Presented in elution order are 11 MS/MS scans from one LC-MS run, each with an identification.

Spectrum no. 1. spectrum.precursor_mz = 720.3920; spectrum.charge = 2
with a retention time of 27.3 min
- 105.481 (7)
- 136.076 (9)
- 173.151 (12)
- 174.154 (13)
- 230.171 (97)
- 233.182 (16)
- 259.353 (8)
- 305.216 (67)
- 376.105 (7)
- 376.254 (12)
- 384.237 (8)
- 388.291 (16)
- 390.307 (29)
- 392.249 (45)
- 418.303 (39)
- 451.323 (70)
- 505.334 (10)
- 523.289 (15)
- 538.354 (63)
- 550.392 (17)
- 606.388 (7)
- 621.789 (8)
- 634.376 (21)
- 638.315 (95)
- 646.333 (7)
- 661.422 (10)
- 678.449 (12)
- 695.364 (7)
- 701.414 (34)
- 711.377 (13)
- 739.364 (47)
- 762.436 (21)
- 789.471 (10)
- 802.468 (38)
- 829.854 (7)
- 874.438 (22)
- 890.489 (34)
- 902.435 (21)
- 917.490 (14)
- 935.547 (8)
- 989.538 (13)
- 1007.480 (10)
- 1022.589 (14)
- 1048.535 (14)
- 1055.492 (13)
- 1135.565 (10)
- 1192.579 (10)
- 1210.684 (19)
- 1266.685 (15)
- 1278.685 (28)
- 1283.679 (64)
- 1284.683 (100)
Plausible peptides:
- (tmtpro)-SMDTYSK(tmtpro) (99%)
Chemical formula: C50[13C]14H104N10[15N]4O20S | Backbone bonds with an ion: 6 of 6 | Precursor neutral mass: 1438.769 Da | Residues the ladder does not order: none
Ion assignments: 638.32 = b3, 451.32 = y1, 305.22 = cleaved tag, 538.35 = y2, 739.36 = b4, 392.25 = b1, 802.47 = y4, 701.41 = y3, 874.44 = a5, 902.44 = b5, 523.29 = b2, 1048.54 = y6, 917.49 = y5, 711.38 = p-H2O^2, 136.08 = immonium Y

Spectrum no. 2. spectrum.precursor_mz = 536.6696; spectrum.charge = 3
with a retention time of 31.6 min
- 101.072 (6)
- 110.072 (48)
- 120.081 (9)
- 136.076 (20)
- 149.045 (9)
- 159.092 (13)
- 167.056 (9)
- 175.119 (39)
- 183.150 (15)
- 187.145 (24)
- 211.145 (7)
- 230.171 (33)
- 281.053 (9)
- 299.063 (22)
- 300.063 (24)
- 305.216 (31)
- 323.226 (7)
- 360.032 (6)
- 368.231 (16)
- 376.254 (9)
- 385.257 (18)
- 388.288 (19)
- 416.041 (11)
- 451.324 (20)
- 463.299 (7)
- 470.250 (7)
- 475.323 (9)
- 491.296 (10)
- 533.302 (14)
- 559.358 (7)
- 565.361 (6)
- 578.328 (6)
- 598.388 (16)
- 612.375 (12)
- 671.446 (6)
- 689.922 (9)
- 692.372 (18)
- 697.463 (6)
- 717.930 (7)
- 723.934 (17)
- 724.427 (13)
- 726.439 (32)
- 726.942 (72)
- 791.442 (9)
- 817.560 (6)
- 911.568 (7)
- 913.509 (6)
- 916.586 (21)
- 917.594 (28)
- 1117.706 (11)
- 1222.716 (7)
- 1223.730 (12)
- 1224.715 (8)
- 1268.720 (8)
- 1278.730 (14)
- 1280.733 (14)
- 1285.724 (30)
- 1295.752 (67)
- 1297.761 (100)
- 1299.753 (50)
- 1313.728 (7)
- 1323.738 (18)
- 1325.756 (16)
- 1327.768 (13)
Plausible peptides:
- (tmtpro)-WSNVK(tmtpro)PIR (99%)
Chemical formula: C62[13C]14H124N16[15N]4O17 | Backbone bonds with an ion: 6 of 7 | Precursor neutral mass: 1606.987 Da | Residues the ladder does not order: P6-I7
Ion assignments: 175.12 = y1, 305.22 = cleaved tag, 692.37 = b3, 385.26 = y3, 368.23 = y3-NH3, 159.09 = immonium W, 612.38 = b5^2, 1117.71 = y7, 491.30 = b1, 791.44 = b4, 463.30 = a1, 559.36 = y7^2, 578.33 = b2, 817.56 = y4

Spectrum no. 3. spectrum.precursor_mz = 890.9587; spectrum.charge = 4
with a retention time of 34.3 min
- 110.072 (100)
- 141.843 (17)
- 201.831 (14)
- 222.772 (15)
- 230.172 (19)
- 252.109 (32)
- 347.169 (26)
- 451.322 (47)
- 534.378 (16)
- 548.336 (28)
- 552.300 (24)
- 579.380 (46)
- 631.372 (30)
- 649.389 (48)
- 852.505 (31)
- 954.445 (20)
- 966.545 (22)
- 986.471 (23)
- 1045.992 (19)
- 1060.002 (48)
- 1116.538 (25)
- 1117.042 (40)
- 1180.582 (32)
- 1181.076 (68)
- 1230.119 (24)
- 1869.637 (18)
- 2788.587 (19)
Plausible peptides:
- (tmtpro)-AATTPTATYNSDRDNSFLQVHNC(cam)IQK(tmtpro) (90%)
Chemical formula: C140[13C]14H244N40[15N]4O50S | Backbone bonds with an ion: 7 of 25 | Precursor neutral mass: 3559.806 Da | Residues the ladder does not order: A1-T3, P5-V20, C23-I24
Ion assignments: 110.07 = immonium H, 1181.08 = y17-H2O^2, 649.39 = b4, 451.32 = y1, 579.38 = y2, 252.11 = int(HN), 852.51 = y4, 631.37 = b4-H2O, 548.34 = b3, 552.30 = y6^2, 966.55 = y5

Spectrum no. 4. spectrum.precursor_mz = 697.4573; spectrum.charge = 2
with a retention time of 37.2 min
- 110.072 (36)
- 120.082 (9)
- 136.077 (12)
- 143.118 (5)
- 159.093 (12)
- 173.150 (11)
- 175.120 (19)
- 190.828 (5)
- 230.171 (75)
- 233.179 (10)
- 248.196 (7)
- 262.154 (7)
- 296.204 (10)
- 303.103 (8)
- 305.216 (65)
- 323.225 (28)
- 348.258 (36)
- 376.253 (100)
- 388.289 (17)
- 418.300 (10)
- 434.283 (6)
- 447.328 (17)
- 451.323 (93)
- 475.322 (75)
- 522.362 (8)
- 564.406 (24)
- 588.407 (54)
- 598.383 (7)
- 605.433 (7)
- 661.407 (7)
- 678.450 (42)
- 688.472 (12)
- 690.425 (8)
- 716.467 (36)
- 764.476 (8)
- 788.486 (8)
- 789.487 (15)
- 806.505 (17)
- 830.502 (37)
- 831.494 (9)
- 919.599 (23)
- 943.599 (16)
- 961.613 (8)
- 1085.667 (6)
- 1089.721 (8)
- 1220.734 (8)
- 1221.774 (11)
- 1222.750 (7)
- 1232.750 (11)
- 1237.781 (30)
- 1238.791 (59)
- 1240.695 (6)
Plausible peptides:
- (tmtpro)-AVLQNLK(tmtpro) (99%)
Chemical formula: C51[13C]14H114N12[15N]4O16 | Backbone bonds with an ion: 6 of 6 | Precursor neutral mass: 1392.900 Da | Residues the ladder does not order: none
Ion assignments: 376.25 = b1, 451.32 = y1, 475.32 = b2, 305.22 = cleaved tag, 588.41 = b3, 678.45 = y3, 830.50 = b5, 348.26 = a1, 716.47 = b4, 564.41 = y2, 919.60 = y5, 447.33 = a2, 806.51 = y4, 943.60 = b6, 789.49 = y4-NH3, 688.47 = a4

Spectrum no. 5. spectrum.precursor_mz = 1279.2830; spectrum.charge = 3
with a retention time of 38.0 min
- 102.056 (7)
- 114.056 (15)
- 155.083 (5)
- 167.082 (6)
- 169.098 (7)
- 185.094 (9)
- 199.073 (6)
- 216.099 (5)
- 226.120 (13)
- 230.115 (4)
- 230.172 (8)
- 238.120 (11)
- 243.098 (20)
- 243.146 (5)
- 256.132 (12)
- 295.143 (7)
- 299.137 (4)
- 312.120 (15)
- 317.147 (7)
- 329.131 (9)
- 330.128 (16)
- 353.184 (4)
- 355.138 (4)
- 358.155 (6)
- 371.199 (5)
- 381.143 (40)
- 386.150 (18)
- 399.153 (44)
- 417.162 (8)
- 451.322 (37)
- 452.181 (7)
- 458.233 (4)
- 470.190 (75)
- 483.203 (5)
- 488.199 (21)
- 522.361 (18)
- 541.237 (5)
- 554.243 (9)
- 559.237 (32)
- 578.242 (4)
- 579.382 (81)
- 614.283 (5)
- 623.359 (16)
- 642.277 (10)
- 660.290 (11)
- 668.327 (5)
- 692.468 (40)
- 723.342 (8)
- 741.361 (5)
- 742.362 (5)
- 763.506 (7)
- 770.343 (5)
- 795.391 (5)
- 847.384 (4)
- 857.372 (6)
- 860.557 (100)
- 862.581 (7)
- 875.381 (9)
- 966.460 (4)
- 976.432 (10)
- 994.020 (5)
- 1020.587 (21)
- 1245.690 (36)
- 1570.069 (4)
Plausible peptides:
- (ac)-AESSAATQSPSVSSSSSGAEPSALGGGGGSPGAC(cam)PALGAK(tmtpro) (90%)
Chemical formula: C150[13C]7H256N44[15N]2O63S | Backbone bonds with an ion: 16 of 39 | Precursor neutral mass: 3834.827 Da | Residues the ladder does not order: Q8-S9, P10-S30, P31-A33
Ion assignments: 860.56 = y6, 579.38 = y3, 470.19 = b5-H2O, 399.15 = b4-H2O, 692.47 = y4, 451.32 = y1, 1245.69 = y10, 559.24 = b6, 488.20 = b5, 1020.59 = y7, 243.10 = b2, 386.15 = int(PGAC(cam)), 522.36 = y2, 330.13 = b3, 623.36 = y10^2, 114.06 = b1, 312.12 = b3-H2O, 226.12 = int(PGA), 256.13 = int(PSA), 660.29 = b7, 238.12 = int(PSA-H2O), 642.28 = b7-H2O, 554.24 = int(PGAC(cam)PA), 875.38 = b9, 329.13 = int(AC(cam)P), 185.09 = int(SP), 417.16 = b4, 763.51 = y5, 169.10 = int(PA), 317.15 = int(TQS), 102.06 = immonium E, 167.08 = int(SP-H2O), 857.37 = b9-H2O, 541.24 = b6-H2O, 155.08 = int(PG), 216.10 = int(QS), 770.34 = b8-H2O, 483.20 = int(PGAC(cam)P), 847.38 = a9, 230.12 = int(TQ), 299.14 = int(GGSP)

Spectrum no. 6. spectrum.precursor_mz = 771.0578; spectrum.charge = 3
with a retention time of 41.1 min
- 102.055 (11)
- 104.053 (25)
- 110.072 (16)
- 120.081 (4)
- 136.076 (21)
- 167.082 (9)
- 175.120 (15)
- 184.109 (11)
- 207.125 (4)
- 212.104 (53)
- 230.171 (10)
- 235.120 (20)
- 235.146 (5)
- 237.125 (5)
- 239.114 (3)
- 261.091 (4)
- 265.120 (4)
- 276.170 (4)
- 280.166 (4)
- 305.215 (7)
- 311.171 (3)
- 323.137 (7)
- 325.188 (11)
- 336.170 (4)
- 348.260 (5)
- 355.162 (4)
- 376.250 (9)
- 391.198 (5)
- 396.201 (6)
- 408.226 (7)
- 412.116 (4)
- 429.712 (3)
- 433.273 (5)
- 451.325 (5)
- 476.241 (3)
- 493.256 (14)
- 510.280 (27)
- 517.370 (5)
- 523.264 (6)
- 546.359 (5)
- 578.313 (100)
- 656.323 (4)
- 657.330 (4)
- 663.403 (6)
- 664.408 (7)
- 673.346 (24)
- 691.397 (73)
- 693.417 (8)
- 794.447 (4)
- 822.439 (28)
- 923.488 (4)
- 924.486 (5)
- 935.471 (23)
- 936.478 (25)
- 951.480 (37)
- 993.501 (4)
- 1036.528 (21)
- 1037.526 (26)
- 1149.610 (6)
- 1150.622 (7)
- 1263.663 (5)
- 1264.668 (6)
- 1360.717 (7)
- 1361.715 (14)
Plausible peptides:
- (tmtpro)-ASDIMEPNLTYVYPHTR (90%)
Chemical formula: C97[13C]7H160N24[15N]2O31S | Backbone bonds with an ion: 13 of 16 | Precursor neutral mass: 2310.152 Da | Residues the ladder does not order: S2-D3, Y11-V12, P14-H15
Ion assignments: 578.31 = b3, 691.40 = b4, 212.10 = int(PN), 951.48 = b6, 822.44 = b5, 510.28 = y4, 1037.53 = y8+i, 104.05 = immonium M, 936.48 = y7+i, 673.35 = y5, 935.47 = y7, 1036.53 = y8, 136.08 = immonium Y, 235.12 = int(PH), 110.07 = immonium H, 175.12 = y1, 493.26 = y4-NH3, 325.19 = int(PNL), 184.11 = int(PN-CO), 102.06 = immonium E, 376.25 = b1, 1150.62 = y9+i, 305.22 = cleaved tag, 1360.72 = y11, 396.20 = y3-NH3, 1149.61 = y9, 663.40 = a4, 1264.67 = y10+i, 237.13 = int(TY-CO), 1263.66 = y10, 924.49 = a6+i, 348.26 = a1, 923.49 = a6, 276.17 = y2, 261.09 = int(ME), 265.12 = int(TY), 207.13 = int(PH-CO), 336.17 = int(PHT), 656.32 = y5-NH3, 794.45 = a5, 239.11 = int(HT)

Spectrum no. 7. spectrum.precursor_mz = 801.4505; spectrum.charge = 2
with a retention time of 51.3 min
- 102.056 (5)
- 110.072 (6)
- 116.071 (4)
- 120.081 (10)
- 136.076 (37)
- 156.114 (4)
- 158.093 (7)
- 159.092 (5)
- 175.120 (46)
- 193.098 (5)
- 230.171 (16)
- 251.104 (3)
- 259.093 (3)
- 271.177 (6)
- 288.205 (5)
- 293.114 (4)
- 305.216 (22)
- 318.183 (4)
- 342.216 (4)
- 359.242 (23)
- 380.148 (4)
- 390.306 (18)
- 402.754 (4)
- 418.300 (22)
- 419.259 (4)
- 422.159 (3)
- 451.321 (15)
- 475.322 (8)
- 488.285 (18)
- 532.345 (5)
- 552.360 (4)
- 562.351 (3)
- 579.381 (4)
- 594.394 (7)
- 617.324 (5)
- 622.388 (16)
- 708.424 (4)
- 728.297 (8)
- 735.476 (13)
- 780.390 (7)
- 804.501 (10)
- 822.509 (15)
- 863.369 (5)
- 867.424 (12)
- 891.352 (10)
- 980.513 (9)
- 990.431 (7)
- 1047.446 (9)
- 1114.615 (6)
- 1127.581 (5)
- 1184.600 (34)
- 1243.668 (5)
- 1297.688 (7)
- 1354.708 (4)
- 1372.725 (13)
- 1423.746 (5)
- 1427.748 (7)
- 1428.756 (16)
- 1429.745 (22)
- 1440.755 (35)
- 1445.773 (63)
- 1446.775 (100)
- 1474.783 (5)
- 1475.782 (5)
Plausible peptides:
- (tmtpro)-IGFLSYEEALR (99%)
Chemical formula: C68[13C]7H117N15[15N]2O21 | Backbone bonds with an ion: 10 of 10 | Precursor neutral mass: 1600.886 Da | Residues the ladder does not order: none
Ion assignments: 175.12 = y1, 136.08 = immonium Y, 1184.60 = y10, 359.24 = y3, 418.30 = b1, 305.22 = cleaved tag, 390.31 = a1, 488.29 = y4, 622.39 = b3, 822.51 = b5, 735.48 = b4, 867.42 = y7, 120.08 = immonium F, 804.50 = b5-H2O, 980.51 = y8, 475.32 = b2, 780.39 = y6, 158.09 = y1-NH3, 594.39 = a3, 271.18 = y2-NH3, 1114.62 = b7, 617.32 = y5, 1127.58 = y9, 102.06 = immonium E, 1243.67 = b8, 288.21 = y2, 293.11 = int(YE), 380.15 = int(SYE), 318.18 = int(GFL), 342.22 = y3-NH3, 259.09 = int(EE), 251.10 = int(SY), 422.16 = int(YEE)

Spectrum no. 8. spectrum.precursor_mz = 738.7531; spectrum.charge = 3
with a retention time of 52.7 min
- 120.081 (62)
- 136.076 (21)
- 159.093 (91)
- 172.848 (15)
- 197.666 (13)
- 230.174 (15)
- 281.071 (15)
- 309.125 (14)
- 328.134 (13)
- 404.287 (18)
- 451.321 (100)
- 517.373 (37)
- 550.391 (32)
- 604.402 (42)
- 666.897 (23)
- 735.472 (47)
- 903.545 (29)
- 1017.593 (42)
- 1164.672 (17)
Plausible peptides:
- (tmtpro)-VLSIGEGGFWEGQVK(tmtpro) (99%)
Chemical formula: C90[13C]14H162N20[15N]4O28 | Backbone bonds with an ion: 9 of 14 | Precursor neutral mass: 2213.237 Da | Residues the ladder does not order: I4-E6, W10-E11, G12-Q13
Ion assignments: 451.32 = y1, 159.09 = immonium W, 120.08 = immonium F, 735.47 = y4, 604.40 = b3, 1017.59 = b8, 517.37 = b2, 550.39 = y2, 903.55 = b6, 404.29 = b1, 1164.67 = b9

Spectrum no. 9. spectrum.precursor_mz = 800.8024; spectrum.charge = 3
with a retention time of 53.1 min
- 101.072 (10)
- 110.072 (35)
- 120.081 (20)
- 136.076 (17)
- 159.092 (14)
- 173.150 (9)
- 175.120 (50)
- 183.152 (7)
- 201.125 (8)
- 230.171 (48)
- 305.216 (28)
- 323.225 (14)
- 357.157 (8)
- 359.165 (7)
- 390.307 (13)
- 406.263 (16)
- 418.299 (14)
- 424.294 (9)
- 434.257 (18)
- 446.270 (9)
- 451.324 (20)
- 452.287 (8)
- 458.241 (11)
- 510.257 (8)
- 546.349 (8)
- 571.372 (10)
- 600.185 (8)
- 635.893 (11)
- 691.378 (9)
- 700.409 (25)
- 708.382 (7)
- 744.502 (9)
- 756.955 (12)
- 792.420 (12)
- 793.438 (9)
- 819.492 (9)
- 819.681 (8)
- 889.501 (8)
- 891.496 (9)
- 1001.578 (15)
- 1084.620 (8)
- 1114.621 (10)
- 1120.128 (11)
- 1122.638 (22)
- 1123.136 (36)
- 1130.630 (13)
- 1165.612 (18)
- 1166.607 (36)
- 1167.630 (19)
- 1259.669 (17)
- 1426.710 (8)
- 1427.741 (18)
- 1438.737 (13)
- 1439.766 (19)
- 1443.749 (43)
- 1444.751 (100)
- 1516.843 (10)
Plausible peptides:
- (tmtpro)-FK(tmtpro)GTVEELSNQILSAR (90%)
Chemical formula: C94[13C]14H180N24[15N]4O32 | Backbone bonds with an ion: 7 of 15 | Precursor neutral mass: 2399.385 Da | Residues the ladder does not order: K2-V5, S9-I12, L13-A15
Ion assignments: 175.12 = y1, 305.22 = cleaved tag, 700.41 = b7^2, 120.08 = immonium F, 1259.67 = y11, 1001.58 = y9, 1130.63 = y10, 756.96 = b8^2, 635.89 = b6^2, 571.37 = b5^2, 101.07 = immonium Q, 446.27 = y4, 424.29 = a1, 452.29 = b1

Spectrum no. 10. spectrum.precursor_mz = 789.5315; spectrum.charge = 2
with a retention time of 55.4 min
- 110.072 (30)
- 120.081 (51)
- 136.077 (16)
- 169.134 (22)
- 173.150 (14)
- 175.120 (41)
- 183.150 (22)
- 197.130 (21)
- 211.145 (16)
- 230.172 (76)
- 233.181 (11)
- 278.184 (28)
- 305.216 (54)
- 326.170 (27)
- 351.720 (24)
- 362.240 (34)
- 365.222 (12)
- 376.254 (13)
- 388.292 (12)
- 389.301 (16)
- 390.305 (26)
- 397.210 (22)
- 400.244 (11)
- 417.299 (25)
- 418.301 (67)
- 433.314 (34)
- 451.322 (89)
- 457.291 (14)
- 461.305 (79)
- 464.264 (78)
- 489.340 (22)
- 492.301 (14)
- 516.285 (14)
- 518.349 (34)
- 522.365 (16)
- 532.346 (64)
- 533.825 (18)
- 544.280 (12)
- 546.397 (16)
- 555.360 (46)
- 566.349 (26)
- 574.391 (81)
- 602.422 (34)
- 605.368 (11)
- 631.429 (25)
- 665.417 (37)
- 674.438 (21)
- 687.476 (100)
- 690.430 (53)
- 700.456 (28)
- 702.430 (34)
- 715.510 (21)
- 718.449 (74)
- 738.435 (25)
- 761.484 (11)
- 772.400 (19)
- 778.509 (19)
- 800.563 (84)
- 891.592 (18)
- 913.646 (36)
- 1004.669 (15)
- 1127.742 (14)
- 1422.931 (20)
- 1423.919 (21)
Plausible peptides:
- (tmtpro)-GVILLIVDK(tmtpro) (99%)
Chemical formula: C62[13C]14H134N12[15N]4O18 | Backbone bonds with an ion: 8 of 8 | Precursor neutral mass: 1577.048 Da | Residues the ladder does not order: none
Ion assignments: 687.48 = b4, 451.32 = y1, 800.56 = b5, 574.39 = b3, 461.31 = b2, 305.22 = cleaved tag, 665.42 = y3, 913.65 = b6, 362.24 = b1, 433.31 = a2, 566.35 = y2, 778.51 = y4, 891.59 = y5, 546.40 = a3, 1004.67 = y6, 1127.74 = b8, 761.48 = y4-NH3

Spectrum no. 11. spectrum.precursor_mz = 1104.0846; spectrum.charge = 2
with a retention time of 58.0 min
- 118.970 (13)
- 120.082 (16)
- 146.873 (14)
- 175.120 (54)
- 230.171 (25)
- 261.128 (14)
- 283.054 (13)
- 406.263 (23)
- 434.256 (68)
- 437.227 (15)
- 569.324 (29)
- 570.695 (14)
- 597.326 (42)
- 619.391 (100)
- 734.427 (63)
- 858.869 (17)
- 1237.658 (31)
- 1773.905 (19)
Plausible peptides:
- (tmtpro)-EYPYLSTSLDDAFLLR (90%)
Chemical formula: C96[13C]7H156N20[15N]2O31 | Backbone bonds with an ion: 6 of 15 | Precursor neutral mass: 2206.155 Da | Residues the ladder does not order: P3-L5, S6-D10, A12-L15
Ion assignments: 619.39 = y5, 434.26 = b1, 734.43 = y6, 175.12 = y1, 597.33 = b2, 1237.66 = y11, 569.32 = a2, 406.26 = a1, 1773.91 = y15, 120.08 = immonium F

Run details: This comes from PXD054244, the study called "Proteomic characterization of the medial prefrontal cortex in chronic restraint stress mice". Organism(s): Mus musculus. The sample: material: medial prefrontal cortex. The digesting enzyme was trypsin. Tandem mass spectra were obtained on Orbitrap Fusion Lumos.